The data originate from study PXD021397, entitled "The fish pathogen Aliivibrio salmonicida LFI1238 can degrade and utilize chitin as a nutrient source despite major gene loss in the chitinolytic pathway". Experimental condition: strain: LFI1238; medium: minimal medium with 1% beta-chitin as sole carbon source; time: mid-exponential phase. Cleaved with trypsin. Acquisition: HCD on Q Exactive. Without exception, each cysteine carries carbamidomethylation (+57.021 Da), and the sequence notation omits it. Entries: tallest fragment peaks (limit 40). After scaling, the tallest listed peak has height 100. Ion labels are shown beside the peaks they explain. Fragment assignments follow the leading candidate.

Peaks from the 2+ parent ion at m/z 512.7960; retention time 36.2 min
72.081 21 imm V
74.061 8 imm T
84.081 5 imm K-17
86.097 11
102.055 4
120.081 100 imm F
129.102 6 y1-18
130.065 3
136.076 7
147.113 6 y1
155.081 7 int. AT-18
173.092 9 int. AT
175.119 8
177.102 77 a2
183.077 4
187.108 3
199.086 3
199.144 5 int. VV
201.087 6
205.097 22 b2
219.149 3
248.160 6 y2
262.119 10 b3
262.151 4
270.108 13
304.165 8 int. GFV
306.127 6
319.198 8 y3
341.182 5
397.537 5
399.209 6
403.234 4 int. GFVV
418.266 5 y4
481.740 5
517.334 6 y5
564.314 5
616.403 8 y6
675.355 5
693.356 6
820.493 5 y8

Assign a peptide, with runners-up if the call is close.
GFGFVVVATK [confident]

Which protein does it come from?
RNA binding protein (VSAL_I2883, B6ENT0), residues 114 to 123.